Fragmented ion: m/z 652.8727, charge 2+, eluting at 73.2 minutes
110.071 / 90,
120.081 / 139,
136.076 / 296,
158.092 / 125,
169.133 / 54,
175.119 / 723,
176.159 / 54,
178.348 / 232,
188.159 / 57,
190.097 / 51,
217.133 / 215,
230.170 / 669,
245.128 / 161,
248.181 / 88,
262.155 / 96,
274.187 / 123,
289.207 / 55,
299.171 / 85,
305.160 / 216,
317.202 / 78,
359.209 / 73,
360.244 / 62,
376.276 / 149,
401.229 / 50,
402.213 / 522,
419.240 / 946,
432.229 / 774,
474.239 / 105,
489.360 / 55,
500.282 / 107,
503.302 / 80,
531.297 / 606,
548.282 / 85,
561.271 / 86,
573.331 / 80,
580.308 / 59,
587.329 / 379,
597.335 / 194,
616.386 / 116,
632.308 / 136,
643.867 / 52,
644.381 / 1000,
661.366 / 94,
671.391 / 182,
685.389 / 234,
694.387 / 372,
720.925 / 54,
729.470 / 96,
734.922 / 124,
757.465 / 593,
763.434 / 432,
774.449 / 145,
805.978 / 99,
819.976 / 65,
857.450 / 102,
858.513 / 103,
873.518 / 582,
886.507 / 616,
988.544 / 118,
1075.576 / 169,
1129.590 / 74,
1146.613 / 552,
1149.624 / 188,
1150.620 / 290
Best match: [TMT6plex]-SDVLLEPFR
Reliability: near certain, 99%
Alternative assignments: none in contention
Molecular formula: C57[13C]4H98N13[15N]O17
Theoretical neutral mass: 1303.7339 Da
Precursor mass error: -2.3 ppm
Share of listed intensity explained: 61%
Taxon: Homo sapiens
Measured neutral mass: 1303.731 Da
Order not shown by the fragments: P7-F8
Marked peaks:
175.119 y1
419.240 y3
548.282 y4
661.366 y5
774.449 y6
873.518 y7
988.544 y8
317.202 b1
432.229 b2
531.297 b3
644.381 b4
757.465 b5
886.507 b6
158.092 y1-NH3
305.160 y2-NH3
401.229 y3-H2O
402.213 y3-NH3
289.207 a1
503.302 a3
616.386 a4
729.470 a5
858.513 a6
643.867 parent-H2O^2+
217.133 PF-CO internal
245.128 PF internal
120.081 F immonium
230.170 whole tag

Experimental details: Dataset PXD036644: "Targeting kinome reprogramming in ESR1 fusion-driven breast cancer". The study covers Homo sapiens and Mus musculus. Recorded for this sample: material: patient-derived xenograft tumor; clinical group: ER-positive breast cancer; fraction: 04. Digestion of the proteins employed trypsin. Instrument: LTQ Orbitrap; fragmentation: HCD.